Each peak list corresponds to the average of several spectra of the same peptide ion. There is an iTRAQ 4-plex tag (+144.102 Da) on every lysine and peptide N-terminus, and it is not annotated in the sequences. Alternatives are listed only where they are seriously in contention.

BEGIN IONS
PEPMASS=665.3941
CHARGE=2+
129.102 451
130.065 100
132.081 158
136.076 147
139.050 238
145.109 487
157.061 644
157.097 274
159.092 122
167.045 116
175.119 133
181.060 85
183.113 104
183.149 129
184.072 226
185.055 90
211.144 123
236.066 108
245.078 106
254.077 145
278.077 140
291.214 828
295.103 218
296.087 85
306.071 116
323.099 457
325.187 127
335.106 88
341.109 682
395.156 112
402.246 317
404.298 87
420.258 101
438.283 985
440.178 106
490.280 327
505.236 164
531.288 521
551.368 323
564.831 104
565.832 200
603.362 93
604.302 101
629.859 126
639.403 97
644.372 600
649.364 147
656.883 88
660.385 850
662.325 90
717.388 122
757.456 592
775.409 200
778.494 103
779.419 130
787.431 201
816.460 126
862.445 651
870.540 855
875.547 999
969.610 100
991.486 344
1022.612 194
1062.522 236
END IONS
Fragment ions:
m/z 291.214: y1
m/z 438.283: y2
m/z 551.368: y3
m/z 778.494: y5
m/z 875.547: y6
m/z 1022.612: y7
m/z 779.419: b5
m/z 656.883: precursor-NH3²⁺
m/z 325.187: int(PLN)
m/z 136.076: immonium Y
m/z 145.109: cleaved tag
Peptide: YFPLNIFK
Confidence: high
PTMs: only the fixed ones
Matched intensity: 26%
Cleavages seen: 6 of 7

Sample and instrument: The specimen is from Plasmodium falciparum. Ion dissociation was performed by HCD.